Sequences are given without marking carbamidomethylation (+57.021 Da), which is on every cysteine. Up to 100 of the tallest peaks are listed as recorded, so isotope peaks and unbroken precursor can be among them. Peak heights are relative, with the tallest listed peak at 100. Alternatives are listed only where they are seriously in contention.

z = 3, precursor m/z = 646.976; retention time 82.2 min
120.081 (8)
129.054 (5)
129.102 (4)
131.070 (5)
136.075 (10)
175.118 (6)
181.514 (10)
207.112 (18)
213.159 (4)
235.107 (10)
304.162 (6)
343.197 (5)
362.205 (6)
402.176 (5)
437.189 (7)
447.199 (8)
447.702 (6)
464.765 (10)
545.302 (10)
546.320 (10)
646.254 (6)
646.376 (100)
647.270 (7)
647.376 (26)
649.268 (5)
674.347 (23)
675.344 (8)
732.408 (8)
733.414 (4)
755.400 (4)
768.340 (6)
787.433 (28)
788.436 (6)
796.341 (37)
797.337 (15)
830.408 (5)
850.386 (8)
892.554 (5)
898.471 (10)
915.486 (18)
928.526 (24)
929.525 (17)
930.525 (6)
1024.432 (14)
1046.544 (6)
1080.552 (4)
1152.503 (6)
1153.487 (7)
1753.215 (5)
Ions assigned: y1 at 175.12, y2 at 304.16, y4 at 545.30, y5 at 674.35, y6 at 787.43, y7 at 915.49, y8 at 1046.54, b4 at 437.19, b6 at 649.27, b7 at 796.34, b8 2+ at 447.20, b9 at 1024.43, b10 at 1152.50, y7-NH3 at 898.47, a7 at 768.34, Imm-F at 120.08, b8 2+ isotope at 447.70, y5 isotope at 675.34, y6 isotope at 788.44, b7 isotope at 797.34
Proposed sequence: NANHPDFPMQIEQLER, secure, 99%
Modifications: none | Intensity explained: 41% | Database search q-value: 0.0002 | Protein match: Cytoplasmic dynein 1 heavy chain 1 (DYNC1H1, Q14204) | Residues: 2473-2488 | Taxon: Homo sapiens

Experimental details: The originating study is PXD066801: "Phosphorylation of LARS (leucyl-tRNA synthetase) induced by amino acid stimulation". The sample analysed here came from Homo sapiens. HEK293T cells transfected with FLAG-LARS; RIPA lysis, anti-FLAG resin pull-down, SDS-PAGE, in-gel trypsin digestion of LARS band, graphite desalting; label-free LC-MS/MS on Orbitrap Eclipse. Experimental condition: strain: HEK293T; material: cells; genotype: overexpression of FLAG-tagged LARS; extract: anti-FLAG affinity purification, in-gel digest of LARS band. Cleavage enzyme: trypsin. The peptides were measured on Orbitrap Eclipse.